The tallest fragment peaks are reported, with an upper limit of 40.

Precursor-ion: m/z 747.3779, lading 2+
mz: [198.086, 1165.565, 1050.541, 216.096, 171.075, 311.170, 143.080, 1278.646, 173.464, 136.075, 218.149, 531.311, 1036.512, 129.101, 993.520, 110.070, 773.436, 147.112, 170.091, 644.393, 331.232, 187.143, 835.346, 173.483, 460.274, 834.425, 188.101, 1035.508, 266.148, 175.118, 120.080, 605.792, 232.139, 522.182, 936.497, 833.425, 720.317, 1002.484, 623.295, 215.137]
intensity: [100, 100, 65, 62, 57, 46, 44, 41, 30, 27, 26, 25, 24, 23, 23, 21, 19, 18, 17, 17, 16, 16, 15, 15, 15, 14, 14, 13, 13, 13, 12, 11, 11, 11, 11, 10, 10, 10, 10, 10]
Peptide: [Carbamidomethyl]-GTIDGGYEIAEIAK (60%) / anything else (40%)
Marked peaks: 147.112 y1; 218.149 y2; 331.232 y3; 460.274 y4; 531.311 y5; 644.393 y6; 773.436 y7; 936.497 y8; 993.520 y9; 1050.541 y10; 1165.565 y11; 1278.646 y12; 216.096 b2; 129.101 y1-H2O; 198.086 b2-H2O; 311.170 b3-H2O; 188.101 a2; 187.143 internal TI-CO; 215.137 internal TI; 136.075 imm. Y

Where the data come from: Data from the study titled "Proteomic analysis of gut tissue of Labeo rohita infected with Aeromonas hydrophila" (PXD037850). Organism(s): Labeo rohita. Sample conditions: material: intestine tissue; treatment: vehicle (PBS injection); time: 48 hours post infection. The protein sample was treated with trypsin for digestion. Acquisition: HCD on Orbitrap Fusion.